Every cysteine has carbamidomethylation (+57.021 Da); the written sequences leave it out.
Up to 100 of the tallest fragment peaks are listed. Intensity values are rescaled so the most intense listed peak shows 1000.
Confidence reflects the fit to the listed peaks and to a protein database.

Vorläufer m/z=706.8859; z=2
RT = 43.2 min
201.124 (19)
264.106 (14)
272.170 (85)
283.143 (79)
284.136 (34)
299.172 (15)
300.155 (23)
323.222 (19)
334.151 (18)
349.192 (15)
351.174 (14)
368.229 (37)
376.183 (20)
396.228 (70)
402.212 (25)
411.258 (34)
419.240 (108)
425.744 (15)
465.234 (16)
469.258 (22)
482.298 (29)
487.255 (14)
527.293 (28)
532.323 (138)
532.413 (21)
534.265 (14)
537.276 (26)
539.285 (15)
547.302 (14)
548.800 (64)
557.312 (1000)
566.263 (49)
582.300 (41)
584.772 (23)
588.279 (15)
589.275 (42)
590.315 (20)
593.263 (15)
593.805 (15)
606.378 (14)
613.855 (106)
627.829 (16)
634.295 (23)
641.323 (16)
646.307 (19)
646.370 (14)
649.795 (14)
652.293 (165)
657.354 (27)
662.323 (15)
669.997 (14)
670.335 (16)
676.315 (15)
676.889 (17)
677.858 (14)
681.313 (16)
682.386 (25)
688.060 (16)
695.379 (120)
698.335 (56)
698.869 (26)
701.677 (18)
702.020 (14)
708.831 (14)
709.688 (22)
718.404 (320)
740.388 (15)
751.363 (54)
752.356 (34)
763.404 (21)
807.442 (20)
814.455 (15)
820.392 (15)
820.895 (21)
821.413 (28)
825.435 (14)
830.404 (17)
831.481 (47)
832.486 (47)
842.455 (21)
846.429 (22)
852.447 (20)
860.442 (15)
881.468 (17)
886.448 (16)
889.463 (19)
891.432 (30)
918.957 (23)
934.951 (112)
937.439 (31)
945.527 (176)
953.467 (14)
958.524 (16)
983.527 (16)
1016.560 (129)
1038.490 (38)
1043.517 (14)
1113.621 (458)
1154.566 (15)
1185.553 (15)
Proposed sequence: GEIPANLWLFPR 0.85; or GEIPANLWIFPR 0.10
I/L variants: identical fragment masses.
Monoisotopic mass: 1411.7612 Da
Mass error: -2.8 ppm
Bond coverage: 9 of 11
Order taken from the database: G1-E2, P11-R12
Ions assigned, assuming the first:
- y2, 272.170
- internal ANL, 299.172
- b3, 300.155
- y3-NH3, 402.212
- y3, 419.240
- internal NLWL, 527.293
- y4, 532.323
- y9-NH3^2, 548.800
- y9^2, 557.312
- internal PANLW, 582.300
- y10^2, 613.855
- b7, 695.379
- y5, 718.404
- y6-NH3, 814.455
- y6, 831.481
- y6 isotope, 832.486
- y7, 945.527
- y8, 1016.560
- y9, 1113.621

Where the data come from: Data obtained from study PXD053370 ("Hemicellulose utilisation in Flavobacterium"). Taxonomy: Flavobacterium sp. F52. The sample: strain: DSM2064 (UW101); material: whole cells; medium: minimal A medium with xyloglucan. Proteolysis: trypsin. MS instrument: Orbitrap Fusion.